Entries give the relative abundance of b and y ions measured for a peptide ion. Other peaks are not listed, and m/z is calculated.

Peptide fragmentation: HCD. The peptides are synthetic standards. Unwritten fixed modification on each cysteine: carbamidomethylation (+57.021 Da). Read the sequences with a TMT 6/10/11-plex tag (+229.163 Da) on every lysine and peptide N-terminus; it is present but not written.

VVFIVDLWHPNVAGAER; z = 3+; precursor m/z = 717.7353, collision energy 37
#1 175.12: 90 y1
#2 329.24: 70 b1
#3 407.21: 40 y8 2+
#4 428.31: 90 b2
#5 432.22: 40 y4
#6 475.74: 70 y9 2+
#7 503.26: 60 y5
#8 575.38: 190 b3
#9 602.33: 40 y6
#10 625.33: 20 y11 2+
#11 669.89: 30 b9 2+
#12 688.46: 210 b4
#13 716.37: 80 y7
#14 775.44: 10 b11 2+
#15 787.53: 80 b5
#16 813.42: 1000 y8
#17 902.55: 530 b6
#18 950.48: 150 y9
#19 1015.64: 290 b7
#20 1136.56: 50 y10
#21 1201.72: 50 b8
#22 1249.64: 10 y11
#23 1364.67: 20 y12
#24 1463.74: 10 y13

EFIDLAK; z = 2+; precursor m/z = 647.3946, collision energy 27
#1 359.21: 560 b1
#2 376.28: 300 y1
#3 447.31: 250 y2
#4 506.28: 260 b2
#5 560.40: 1000 y3
#6 619.37: 340 b3
#7 675.42: 450 y4
#8 734.39: 970 b4
#9 788.51: 190 y5
#10 847.48: 160 b5
#11 918.51: 180 b6
#12 935.58: 290 y6

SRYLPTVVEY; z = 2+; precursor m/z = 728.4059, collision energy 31
#1 311.12: 40 y2
#2 410.19: 20 y3
#3 423.76: 30 b5 2+
#4 473.30: 20 b2
#5 474.28: 200 b6 2+
#6 523.81: 620 b7 2+
#7 573.35: 740 b8 2+
#8 636.37: 20 b3
#9 637.87: 1000 b9 2+
#10 707.36: 40 y6
#11 749.45: 90 b4
#12 947.55: 140 b6
#13 1046.62: 300 b7
#14 1145.69: 200 b8
#15 1274.73: 60 b9